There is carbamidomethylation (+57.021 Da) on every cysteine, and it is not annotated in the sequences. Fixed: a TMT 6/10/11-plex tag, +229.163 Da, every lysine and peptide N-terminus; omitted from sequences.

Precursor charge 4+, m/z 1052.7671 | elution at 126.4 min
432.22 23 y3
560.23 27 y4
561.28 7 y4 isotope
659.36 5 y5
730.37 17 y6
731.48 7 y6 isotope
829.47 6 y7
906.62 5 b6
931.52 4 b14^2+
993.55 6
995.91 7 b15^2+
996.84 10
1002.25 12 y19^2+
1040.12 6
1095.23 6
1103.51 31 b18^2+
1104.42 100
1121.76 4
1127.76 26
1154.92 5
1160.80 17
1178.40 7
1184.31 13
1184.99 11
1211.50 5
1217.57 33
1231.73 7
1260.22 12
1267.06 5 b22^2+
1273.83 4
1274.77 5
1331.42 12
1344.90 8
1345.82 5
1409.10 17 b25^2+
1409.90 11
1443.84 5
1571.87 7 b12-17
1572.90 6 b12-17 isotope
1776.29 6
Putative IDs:
1. TIHPLDVYTN[Deamidated]GFCLESGAPGTAQGVGSQQYVAVQPCR - 0.75

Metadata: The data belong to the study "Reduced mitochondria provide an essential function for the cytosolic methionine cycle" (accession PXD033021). The sample analysed here came from Paratrimastix pyriformis. Sample conditions: material: cells; tmt channels: differential centrifugation subcellular fractions (LOPIT). Protease used: trypsin. The instrument was Orbitrap Fusion, and the fragmentation method was CID. Expect fragment mass errors of up to 0.5 m/z.